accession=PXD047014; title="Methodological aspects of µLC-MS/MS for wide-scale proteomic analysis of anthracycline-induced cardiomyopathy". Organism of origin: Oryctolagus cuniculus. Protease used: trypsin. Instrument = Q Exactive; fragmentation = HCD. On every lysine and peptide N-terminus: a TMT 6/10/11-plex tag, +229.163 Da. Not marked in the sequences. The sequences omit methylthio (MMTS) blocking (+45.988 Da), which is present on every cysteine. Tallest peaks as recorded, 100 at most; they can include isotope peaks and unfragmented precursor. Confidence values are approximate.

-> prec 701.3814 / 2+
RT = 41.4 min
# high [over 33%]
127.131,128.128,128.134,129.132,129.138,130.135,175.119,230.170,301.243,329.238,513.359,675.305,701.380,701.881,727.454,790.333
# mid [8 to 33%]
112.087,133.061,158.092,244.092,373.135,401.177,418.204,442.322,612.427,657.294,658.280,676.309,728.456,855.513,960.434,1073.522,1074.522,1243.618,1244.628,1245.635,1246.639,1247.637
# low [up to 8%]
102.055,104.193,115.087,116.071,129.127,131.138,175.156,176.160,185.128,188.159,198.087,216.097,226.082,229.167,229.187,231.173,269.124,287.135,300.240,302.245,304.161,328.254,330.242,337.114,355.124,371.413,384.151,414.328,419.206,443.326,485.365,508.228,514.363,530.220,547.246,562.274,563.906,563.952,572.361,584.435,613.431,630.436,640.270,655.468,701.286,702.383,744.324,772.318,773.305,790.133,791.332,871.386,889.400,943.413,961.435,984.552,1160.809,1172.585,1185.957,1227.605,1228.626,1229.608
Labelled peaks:
675.305  y5
129.132  tag reporter
129.138  tag reporter
230.170  tag ion
130.135  tag reporter
701.380  prec(2+)
127.131  tag reporter
128.134  tag reporter
329.238  b1
128.128  tag reporter
513.359  b3
175.119  y1
301.243  a1
701.881  prec(2+) 13C
727.454  b5
790.333  y6
442.322  b2
612.427  b4
1073.522  y9
676.309  y5 13C
418.204  y3
657.294  y5-H2O
401.177  y3-NH3
244.092  internal N[Deamidated]Q
112.087  imm R-NH3
658.280  y5-NH3
158.092  y1-NH3
1074.522  y9 13C
960.434  y8
728.456  b5 13C
373.135  internal N[Deamidated]QE
855.513  b6
514.363  b3 13C
304.161  y2
791.332  y6 13C
889.400  y7
287.135  y2-NH3
773.305  y6-NH3
984.552  b7
216.097  internal N[Deamidated]Q-CO
102.055  imm E
772.318  y6-H2O
547.246  y4
530.220  y4-NH3
613.431  b4 13C
414.328  a2
443.326  b2 13C
185.128  internal LA
584.435  a4
330.242  b1 13C
355.124  internal N[Deamidated]QE-H2O
702.383  prec(2+) 13C2
419.206  y3 13C
231.173  tag ion 13C
302.245  a1 13C
485.365  a3
871.386  y7-H2O
131.138  tag reporter
943.413  y8-NH3
961.435  y8 13C
129.127  tag reporter
Match: VLAVN[Deamidated]QENER
Probability: 0.99
Chemical formula: C56[13C]4H101N16[15N]O21 | Calculated monoisotopic mass: 1400.7462 Da | Mass error: +1.4 ppm | Bond coverage: 9 of 9 | Organism: Oryctolagus cuniculus